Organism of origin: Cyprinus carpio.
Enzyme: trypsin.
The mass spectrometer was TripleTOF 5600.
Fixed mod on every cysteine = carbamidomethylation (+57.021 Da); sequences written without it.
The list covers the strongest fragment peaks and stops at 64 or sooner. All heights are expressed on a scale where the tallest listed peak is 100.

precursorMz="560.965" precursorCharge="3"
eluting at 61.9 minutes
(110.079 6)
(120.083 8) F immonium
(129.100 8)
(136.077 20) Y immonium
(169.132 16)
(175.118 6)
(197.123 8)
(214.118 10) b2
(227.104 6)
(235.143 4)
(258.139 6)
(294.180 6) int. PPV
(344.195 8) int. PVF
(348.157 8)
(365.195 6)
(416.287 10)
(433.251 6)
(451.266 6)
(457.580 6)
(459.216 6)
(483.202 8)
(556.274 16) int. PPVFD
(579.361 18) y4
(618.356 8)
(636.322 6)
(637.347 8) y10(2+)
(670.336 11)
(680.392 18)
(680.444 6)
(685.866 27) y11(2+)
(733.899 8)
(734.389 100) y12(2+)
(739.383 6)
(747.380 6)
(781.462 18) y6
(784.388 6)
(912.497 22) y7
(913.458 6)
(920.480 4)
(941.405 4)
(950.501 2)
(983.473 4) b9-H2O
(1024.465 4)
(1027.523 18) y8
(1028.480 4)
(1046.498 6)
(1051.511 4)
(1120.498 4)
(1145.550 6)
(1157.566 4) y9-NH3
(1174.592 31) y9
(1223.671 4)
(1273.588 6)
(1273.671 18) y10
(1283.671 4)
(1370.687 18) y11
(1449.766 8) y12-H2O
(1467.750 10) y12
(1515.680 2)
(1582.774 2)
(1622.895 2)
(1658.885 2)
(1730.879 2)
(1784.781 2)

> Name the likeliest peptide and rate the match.
* VNPPVFDMTTYLRK | 99%